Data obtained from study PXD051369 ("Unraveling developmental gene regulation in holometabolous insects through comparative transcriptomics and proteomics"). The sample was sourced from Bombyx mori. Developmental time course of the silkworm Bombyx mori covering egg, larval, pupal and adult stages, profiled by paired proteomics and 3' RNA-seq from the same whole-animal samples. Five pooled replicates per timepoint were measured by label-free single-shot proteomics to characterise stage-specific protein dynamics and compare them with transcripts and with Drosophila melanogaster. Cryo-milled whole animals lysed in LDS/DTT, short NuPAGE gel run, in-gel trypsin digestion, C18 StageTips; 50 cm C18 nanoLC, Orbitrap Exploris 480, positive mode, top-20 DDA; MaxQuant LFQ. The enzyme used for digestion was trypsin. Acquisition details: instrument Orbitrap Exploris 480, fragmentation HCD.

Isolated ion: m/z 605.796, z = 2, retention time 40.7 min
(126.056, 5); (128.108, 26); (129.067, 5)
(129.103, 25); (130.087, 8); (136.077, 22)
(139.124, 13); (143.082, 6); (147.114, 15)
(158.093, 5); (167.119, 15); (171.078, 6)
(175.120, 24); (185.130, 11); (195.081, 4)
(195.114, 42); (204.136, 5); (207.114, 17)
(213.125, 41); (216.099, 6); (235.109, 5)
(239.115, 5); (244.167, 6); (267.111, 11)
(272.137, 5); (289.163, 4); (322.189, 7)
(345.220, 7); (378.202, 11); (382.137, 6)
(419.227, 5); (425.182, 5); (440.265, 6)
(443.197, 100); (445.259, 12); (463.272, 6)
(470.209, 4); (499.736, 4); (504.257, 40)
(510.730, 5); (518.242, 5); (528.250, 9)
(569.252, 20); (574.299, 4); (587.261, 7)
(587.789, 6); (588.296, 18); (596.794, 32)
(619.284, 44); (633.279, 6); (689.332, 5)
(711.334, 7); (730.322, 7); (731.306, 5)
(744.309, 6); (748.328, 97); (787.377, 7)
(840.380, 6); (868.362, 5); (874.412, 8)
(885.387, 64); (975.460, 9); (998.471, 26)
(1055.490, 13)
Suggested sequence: (ac)-LGIHEDSQNR
Match confidence: very likely
Calculated monoisotopic mass: 1209.5738 Da
Matched intensity: 68%
Order not fixed by the main ion series: S7-Q8
Peak labels:
* 443.20 = y7++
* 748.33 = y6+
* 885.39 = y7+
* 619.28 = y5+
* 195.11 = b2-H2O+
* 213.13 = b2+
* 504.26 = y4+
* 596.79 = p-H2O++
* 998.47 = y8+
* 128.11 = a1+
* 175.12 = y1+
* 1055.49 = y9+
* 445.26 = b4-H2O+
* 267.11 = HE internal
* 185.13 = a2+
* 528.25 = y9++
* 730.32 = y6-H2O+
* 382.14 = HED internal
* 216.10 = SQ internal
* 463.27 = b4+
* 868.36 = y7-NH3+
* 158.09 = y1-NH3+
* 272.14 = y2-NH3+
* 239.12 = HE-CO internal
* 731.31 = y6-NH3+
* 689.33 = b6-H2O+
* 574.30 = b5-H2O+
* 289.16 = y2+
* 499.74 = y8++